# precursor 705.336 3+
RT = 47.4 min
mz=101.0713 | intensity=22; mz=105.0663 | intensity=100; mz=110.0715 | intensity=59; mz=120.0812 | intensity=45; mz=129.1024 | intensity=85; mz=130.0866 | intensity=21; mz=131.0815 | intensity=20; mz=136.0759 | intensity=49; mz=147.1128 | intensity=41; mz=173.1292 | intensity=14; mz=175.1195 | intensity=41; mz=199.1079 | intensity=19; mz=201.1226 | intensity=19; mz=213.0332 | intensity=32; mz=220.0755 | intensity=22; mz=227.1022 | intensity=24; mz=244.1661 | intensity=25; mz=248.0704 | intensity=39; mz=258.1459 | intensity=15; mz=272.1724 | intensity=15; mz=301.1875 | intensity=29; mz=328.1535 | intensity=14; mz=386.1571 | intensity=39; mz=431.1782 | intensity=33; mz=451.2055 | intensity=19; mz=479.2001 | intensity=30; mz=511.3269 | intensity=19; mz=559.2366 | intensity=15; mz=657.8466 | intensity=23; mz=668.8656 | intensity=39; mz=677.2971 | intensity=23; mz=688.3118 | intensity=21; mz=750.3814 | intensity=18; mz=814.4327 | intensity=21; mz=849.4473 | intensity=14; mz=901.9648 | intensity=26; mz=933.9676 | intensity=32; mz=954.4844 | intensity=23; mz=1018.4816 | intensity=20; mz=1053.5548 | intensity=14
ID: SC(cam)PETLTHAVGM(ox)SESPIGPK
Match confidence: 90%
Mods: carbamidomethylation on C2 and oxidation on M12 | Molecular formula: C88H144N24O32S2 | Calculated monoisotopic mass: 2112.9820 Da | Share of listed intensity explained: 42% | Cleavages seen: 7 of 19 | Residues the ladder does not order: S1-C2, P3-V10, G11-M12, S13-S15, P16-I17
Matched peaks:
- 110.0715: H immonium
- 129.1024: y1-H2O
- 130.0866: y1-NH3
- 147.1128: y1
- 220.0755: a2
- 244.1661: y2
- 248.0704: b2
- 301.1875: y3
- 328.1535: int. PET
- 511.3269: y5
- 814.4327: y8
- 901.9648: y18-CH4SO(2+)
- 933.9676: y18(2+)
- 954.4844: y10-CH4SO
- 1018.4816: y10
- 1053.5548: y11-CH4SO

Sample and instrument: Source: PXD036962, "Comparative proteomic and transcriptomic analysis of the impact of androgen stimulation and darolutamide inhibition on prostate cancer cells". Sampled organism(s): Homo sapiens. Recorded for this sample: strain: VCaP; material: prostate cancer cell line. Digestion: trypsin. Spectra were recorded on Q Exactive Plus using HCD fragmentation.